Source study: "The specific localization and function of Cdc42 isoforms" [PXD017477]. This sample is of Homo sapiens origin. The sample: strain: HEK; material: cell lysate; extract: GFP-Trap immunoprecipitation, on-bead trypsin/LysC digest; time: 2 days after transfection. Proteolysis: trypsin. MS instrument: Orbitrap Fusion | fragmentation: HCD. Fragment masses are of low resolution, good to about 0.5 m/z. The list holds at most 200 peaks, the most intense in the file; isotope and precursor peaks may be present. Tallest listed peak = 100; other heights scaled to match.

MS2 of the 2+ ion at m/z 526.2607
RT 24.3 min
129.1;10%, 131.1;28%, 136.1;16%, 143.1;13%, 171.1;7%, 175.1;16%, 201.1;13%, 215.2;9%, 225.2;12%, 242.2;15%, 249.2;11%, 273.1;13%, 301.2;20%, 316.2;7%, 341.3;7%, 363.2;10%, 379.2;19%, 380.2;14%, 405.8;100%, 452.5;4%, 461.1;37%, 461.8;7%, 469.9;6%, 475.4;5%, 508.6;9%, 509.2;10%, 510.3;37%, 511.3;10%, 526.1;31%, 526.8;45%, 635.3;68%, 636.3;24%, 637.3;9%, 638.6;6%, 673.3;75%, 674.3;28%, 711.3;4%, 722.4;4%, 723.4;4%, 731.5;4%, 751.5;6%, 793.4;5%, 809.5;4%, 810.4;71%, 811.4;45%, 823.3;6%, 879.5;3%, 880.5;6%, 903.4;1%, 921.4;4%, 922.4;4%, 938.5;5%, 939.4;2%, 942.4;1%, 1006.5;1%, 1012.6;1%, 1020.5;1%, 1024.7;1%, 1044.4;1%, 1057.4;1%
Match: LQHYFMGR (99%)
Precursor error: -0.1 ppm
Intensity explained: 52%
Bonds covered: 6 of 7
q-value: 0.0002
Source protein: IQ calmodulin-binding motif-containing protein 1 (IQCB1, Q15051)
Species: Homo sapiens
Observed mass: 1050.507 Da
Annotated peaks:
imm(Y): 136.1
y1: 175.1
y2-NH3: 215.2
b2-NH3: 225.2
b2: 242.2
y3: 363.2
b3: 379.2
y6²⁺: 405.8
y7²⁺: 469.9
y4: 510.3
y4 isotope: 511.3
y5: 673.3
y5 isotope: 674.3
y6-NH3: 793.4
y6: 810.4
y6 isotope: 811.4
y7-NH3: 921.4
y7: 938.5
y7 isotope: 939.4